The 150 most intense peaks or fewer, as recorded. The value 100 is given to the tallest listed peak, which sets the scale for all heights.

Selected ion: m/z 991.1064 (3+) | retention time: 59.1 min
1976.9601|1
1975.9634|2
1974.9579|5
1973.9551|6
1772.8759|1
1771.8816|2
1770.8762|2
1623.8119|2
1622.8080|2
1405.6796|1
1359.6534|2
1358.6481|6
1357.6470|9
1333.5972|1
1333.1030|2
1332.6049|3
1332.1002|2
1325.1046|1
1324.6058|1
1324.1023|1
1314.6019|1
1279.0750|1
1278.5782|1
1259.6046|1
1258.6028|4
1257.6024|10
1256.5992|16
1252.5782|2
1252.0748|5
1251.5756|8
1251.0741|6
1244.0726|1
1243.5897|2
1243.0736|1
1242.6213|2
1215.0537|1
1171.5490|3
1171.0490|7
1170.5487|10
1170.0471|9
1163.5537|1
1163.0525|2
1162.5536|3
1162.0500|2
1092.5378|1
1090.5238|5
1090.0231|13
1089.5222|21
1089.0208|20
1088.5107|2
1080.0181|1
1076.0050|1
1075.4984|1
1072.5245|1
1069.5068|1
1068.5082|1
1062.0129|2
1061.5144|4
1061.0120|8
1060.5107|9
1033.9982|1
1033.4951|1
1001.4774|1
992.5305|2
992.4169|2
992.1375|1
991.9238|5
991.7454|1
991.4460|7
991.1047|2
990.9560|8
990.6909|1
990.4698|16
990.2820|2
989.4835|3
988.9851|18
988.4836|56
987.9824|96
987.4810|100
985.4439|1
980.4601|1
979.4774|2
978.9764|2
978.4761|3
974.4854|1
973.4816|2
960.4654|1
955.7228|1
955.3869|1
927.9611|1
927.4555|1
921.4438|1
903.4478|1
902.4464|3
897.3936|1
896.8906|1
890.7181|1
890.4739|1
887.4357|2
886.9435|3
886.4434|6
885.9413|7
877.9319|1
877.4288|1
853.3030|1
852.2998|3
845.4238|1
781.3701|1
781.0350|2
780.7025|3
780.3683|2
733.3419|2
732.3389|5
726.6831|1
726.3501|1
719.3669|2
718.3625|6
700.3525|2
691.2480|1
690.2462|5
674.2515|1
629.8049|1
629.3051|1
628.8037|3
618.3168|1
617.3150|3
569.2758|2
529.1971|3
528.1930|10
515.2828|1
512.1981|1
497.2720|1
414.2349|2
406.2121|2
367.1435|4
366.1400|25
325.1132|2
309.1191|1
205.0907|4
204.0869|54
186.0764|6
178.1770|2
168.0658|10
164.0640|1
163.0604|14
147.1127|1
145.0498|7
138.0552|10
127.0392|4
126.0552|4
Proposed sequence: ISN[Glycan:HexNAc2Hex4Fuc1]VTPADAGIYYC[Carbamidomethyl]VK, 0.90
Elemental formula: C125H199N21O59S; Mass error: +1.2 ppm; Share of listed intensity explained: 81%; Bonds covered: 8 of 15; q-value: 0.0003; Source protein: Tyrosine-protein phosphatase non-receptor type substrate 1 (Sirpa, P97797); Protein positions: 108-123; Organism: Mus musculus; Neutral mass: 2970.297 Da
What each peak is: 138.0552 ox HexNAc fragment, 168.0658 ox HexNAc-2H2O, 186.0764 ox HexNAc-H2O, 204.0869 ox HexNAc, 205.0907 ox HexNAc iso1, 366.1400 ox HexHexNAc, 367.1435 ox HexHexNAc iso1, 406.2121 y3, 414.2349 b4, 512.1981 ox HexHexNAcFuc, 515.2828 b5, 528.1930 ox Hex2HexNAc, 529.1971 ox Hex2HexNAc iso1, 569.2758 y4, 628.8037 y11^2, 629.3051 y11^2 iso1, 629.8049 y11^2 iso2, 726.3501 Y2^3, 726.6831 Y2^3 iso1, 732.3389 y5, 733.3419 y5 iso1, 780.3683 Y3^3, 780.7025 Y3^3 iso1, 781.0350 Y3^3 iso2, 781.3701 Y3^3 iso3, 885.9413 Y0^2, 886.4434 Y0^2 iso1, 886.9435 Y0^2 iso2, 902.4464 y7, 903.4478 y7 iso1, 973.4816 y8, 974.4854 y8 iso1, 987.4810 Y1^2, 987.9824 Y1^2 iso1, 988.4836 Y1^2 iso2, 988.9851 Y1^2 iso3, 991.1047 precursor^3, 1060.5107 Y1+Fuc^2, 1061.0120 Y1+Fuc^2 iso1, 1061.5144 Y1+Fuc^2 iso2, 1062.0129 Y1+Fuc^2 iso3, 1088.5107 y9, 1089.0208 Y2^2, 1089.5222 Y2^2 iso1, 1090.0231 Y2^2 iso2, 1090.5238 Y2^2 iso3, 1162.0500 Y2+Fuc^2, 1162.5536 Y2+Fuc^2 iso1, 1163.0525 Y2+Fuc^2 iso2, 1163.5537 Y2+Fuc^2 iso3, 1170.0471 Y3^2, 1170.5487 Y3^2 iso1, 1171.0490 Y3^2 iso2, 1171.5490 Y3^2 iso3, 1251.0741 Y4^2, 1251.5756 Y4^2 iso1, 1252.0748 Y4^2 iso2, 1252.5782 Y4^2 iso3, 1256.5992 y11, 1257.6024 y11 iso1, 1258.6028 y11 iso2, 1259.6046 y11 iso3, 1332.1002 Y5^2, 1332.6049 Y5^2 iso1, 1333.1030 Y5^2 iso2, 1333.5972 Y5^2 iso3, 1357.6470 y12, 1358.6481 y12 iso1, 1359.6534 y12 iso2, 1770.8762 Y0, 1771.8816 Y0 iso1, 1772.8759 Y0 iso2, 1973.9551 Y1, 1974.9579 Y1 iso1, 1975.9634 Y1 iso2, 1976.9601 Y1 iso3

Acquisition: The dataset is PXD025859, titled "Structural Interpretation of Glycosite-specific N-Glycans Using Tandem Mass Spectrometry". The sample: organism: Mus musculus; material: brain; treatment: hexosaminidase. The protease used was trypsin. Peptides were fragmented with HCD and the spectra were recorded on Orbitrap Fusion Lumos.